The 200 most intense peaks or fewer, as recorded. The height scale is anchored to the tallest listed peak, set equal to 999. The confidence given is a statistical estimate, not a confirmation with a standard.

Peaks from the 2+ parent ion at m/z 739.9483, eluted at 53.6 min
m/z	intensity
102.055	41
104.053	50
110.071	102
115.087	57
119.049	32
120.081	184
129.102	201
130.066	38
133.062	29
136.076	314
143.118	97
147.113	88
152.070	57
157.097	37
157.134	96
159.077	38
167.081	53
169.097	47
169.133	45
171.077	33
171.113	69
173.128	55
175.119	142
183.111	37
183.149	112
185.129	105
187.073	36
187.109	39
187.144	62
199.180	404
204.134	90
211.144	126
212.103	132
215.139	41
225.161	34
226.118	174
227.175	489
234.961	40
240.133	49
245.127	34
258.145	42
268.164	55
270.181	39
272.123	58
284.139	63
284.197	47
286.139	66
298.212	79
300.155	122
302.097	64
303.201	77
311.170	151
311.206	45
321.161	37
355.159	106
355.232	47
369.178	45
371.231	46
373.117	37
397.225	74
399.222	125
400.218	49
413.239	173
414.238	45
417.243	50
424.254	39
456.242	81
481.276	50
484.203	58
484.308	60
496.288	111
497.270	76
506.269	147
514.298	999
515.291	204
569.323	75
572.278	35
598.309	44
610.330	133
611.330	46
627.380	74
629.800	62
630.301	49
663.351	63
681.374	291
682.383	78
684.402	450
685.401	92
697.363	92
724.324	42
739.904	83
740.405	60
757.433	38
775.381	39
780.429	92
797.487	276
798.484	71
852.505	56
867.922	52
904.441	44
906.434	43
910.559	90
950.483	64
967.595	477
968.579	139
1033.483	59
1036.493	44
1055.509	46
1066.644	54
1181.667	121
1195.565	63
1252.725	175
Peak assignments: y1 +K = 147.113; y2 +G = 204.134; y3 +V = 303.201; y4 +N = 417.243; y5 +P = 514.298; y6 +L = 627.380; y7 +G = 684.402; y8 +L = 797.487; y9 +L = 910.559; y10 +G = 967.595; y10 2+ = 484.308; y11 +V = 1066.644; y12 +D = 1181.667; y13 +A = 1252.725; b2 +LL = 227.175; b3 +A = 298.212; b4 +D = 413.239; b6 +VG = 569.323; b9 +LLG = 852.505; y1-H2O = 129.102; y2-NH3 = 187.109; y4-NH3 = 400.218; y5-NH3 = 497.270; a2 = 199.180; internal GL-CO = 143.118; internal VG = 157.097; internal LA-CO = 157.134; internal GL = 171.113; internal LP-CO = 183.149; internal LA = 185.129; internal LP = 211.144; internal PN = 212.103; internal GLP = 268.164; internal VGL = 270.181; internal DVG = 272.123; internal GLL = 284.197; internal ADV = 286.139; internal LAD = 300.155; internal PNV = 311.170; internal LADV = 399.222; internal LPNV = 424.254; y7 isotope = 685.401; y8 isotope = 798.484
Interpretation: LLADVGLLGLPNVGK (99%)
Mods: none | Molecular formula: C68H119N17O19 | Calculated monoisotopic mass: 1477.8868 Da | Precursor mass error: -3.2 ppm | Share of listed intensity explained: 56% | Cleavages seen: 13 of 14 | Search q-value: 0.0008 | Source protein: GTPase Obg (obg, E6MF17) | Residues: 156-170 | Taxon: Pseudoramibacter alactolyticus | Order taken from the database: none

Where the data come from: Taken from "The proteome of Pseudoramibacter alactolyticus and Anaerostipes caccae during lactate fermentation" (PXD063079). The study covers Anaerostipes caccae and Pseudoramibacter alactolyticus. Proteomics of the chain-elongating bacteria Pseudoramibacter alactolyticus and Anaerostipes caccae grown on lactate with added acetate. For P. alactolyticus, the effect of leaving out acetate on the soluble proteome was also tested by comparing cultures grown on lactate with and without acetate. Conditions of this sample: material: cells; time: mid-exponential phase. Protease used: trypsin. Acquisition: HCD on Q Exactive.